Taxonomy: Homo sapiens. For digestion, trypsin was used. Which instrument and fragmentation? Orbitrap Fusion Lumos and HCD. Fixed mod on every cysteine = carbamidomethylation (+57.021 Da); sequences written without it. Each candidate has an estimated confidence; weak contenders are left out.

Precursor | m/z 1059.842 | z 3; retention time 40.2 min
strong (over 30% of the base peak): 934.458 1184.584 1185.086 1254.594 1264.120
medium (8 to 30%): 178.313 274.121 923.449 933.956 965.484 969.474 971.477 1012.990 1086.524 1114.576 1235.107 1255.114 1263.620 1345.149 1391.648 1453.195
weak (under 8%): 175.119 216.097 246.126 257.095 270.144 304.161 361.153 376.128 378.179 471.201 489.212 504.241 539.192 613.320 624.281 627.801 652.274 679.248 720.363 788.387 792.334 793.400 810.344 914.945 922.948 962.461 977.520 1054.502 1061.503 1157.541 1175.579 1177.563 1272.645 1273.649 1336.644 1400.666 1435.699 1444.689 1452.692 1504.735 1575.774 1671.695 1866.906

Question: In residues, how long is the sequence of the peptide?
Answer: 30 amino acid residues.

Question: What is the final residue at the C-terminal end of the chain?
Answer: R (arginine).

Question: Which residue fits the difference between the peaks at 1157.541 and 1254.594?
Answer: The difference is 97.053, which corresponds to proline (P), residue mass 97.053.

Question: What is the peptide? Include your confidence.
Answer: LCSQYGTPVFSAPGHALHPGEPALGEAEER
Chance of being right: 0.99

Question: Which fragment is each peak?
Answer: y1+ 175.119, internal SQ 216.097, a2+ 246.126, b2+ 274.121, y2+ 304.161, b3+ 361.153, internal CSQ 376.128, b4-H2O+ 471.201, b4+ 489.212, y4+ 504.241, internal CSQY 539.192, internal PGHALH 613.320, a5+ 624.281, y12++ 627.801, b5+ 652.274, y15++ 788.387, b7-H2O+ 792.334, b7+ 810.344, y18++ 933.956, y18++ 13C 934.458, b18++ 962.461, y19++ 969.474, y9+ 971.477, y20++ 1012.990, y21++ 1086.524, y11+ 1157.541, y23-H2O++ 1175.579, y23++ 1184.584, y23++ 13C 1185.086, y24++ 1235.107, y12+ 1254.594, y25-NH3++ 1255.114, y25++ 1263.620, b25-H2O++ 1264.120, y26-NH3++ 1336.644, y26++ 1345.149, y13+ 1391.648, y27-NH3++ 1400.666, y28++ 1452.692, y28++ 13C 1453.195, y14+ 1504.735, y15+ 1575.774, y18+ 1866.906

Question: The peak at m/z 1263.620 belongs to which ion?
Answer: m/z 1263.620 is assigned as y25++, that is, the last 25 residues (GTPVFSAPGHALHPGEPALGEAEER), charge 2+.

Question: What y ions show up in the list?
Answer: y1, y2, y4, y9, y11, y12, y13, y14, y15, y18, y19, y20, y21, y23, y24, y25, y26 and y28.

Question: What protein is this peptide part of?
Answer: Microtubule-associated protein 1A (MAP1A, P78559), residues 954 to 983.